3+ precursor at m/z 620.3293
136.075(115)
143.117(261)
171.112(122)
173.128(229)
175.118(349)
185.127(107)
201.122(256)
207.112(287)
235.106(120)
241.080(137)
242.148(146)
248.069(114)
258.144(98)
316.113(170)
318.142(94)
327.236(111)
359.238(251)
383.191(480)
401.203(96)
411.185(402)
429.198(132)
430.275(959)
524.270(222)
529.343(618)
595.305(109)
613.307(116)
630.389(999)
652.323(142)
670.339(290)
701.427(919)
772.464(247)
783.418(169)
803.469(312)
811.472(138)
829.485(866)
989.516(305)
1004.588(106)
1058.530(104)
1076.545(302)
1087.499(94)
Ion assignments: 175.12 (y1 +R) | 359.24 (y3 +AL) | 430.28 (y4 +A) | 529.34 (y5 +V) | 630.39 (y6 +T) | 701.43 (y7 +A) | 772.46 (y8 +A) | 829.49 (y9 +G) | 989.52 (y10 +C(+57.02)) | 1076.55 (y11 +S) | 316.11 (b3 +EEG) | 429.20 (b4 +I) | 670.34 (b7 +LAG) | 783.42 (b8 +I) | 1087.50 (b11 +SC(+57.02)G) | 811.47 (y9-H2O) | 1058.53 (y11-H2O) | 241.08 (b2-H2O) | 411.19 (b4-H2O) | 524.27 (b5-H2O) | 595.31 (b6-H2O) | 652.32 (b7-H2O) | 401.20 (a4) | 143.12 (internal-GI-CO) | 171.11 (internal-GI) | 173.13 (internal-IS-CO) | 185.13 (internal-LA) | 201.12 (internal-IS) | 242.15 (internal-LAG) | 248.07 (internal-SC(+57.02)) | 258.14 (internal-GIS)
Sequences that fit:
#1 EEGILAGISC(+57.02)GAATVAALR	0.90
Modifications: carbamidomethylation on C10
Formula: C78H135N23O27S
Cleavages seen: 13 of 18
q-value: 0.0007
Order taken from the database: E1-G3, L5-G7, A17-L18

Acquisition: Digestion was done with trypsin. The fragmentation method was HCD, and the measurements were made on Q Exactive.